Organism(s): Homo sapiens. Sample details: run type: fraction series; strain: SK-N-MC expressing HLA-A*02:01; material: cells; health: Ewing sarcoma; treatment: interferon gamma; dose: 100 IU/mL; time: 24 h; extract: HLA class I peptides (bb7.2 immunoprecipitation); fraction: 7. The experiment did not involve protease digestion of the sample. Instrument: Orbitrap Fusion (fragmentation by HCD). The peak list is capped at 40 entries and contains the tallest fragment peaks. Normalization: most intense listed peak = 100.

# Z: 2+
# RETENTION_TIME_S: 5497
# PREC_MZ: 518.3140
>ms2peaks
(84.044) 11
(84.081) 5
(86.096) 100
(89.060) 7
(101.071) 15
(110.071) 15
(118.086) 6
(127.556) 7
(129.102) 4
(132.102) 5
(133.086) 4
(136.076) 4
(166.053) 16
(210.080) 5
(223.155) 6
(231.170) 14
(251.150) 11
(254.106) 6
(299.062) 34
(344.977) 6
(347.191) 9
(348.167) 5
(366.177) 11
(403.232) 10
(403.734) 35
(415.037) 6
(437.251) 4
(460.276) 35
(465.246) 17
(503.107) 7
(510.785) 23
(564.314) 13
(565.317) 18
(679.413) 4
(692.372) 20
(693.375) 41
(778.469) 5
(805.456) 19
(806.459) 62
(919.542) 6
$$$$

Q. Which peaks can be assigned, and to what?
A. y(1) at 118.086, y(2) at 231.170, b(2) at 251.150, b(3) at 366.177, b(4) at 465.246, b(5) at 564.314, b(6) at 692.372, b(7) at 805.456, b(7)²⁺ at 403.232, b(3)-H2O at 348.167, a(2) at 223.155, a(4) at 437.251, immonium Q-NH3 at 84.044, immonium L/I at 86.096, immonium Q at 101.071, immonium H at 110.071

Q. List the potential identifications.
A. HLDVVQLLV - 99%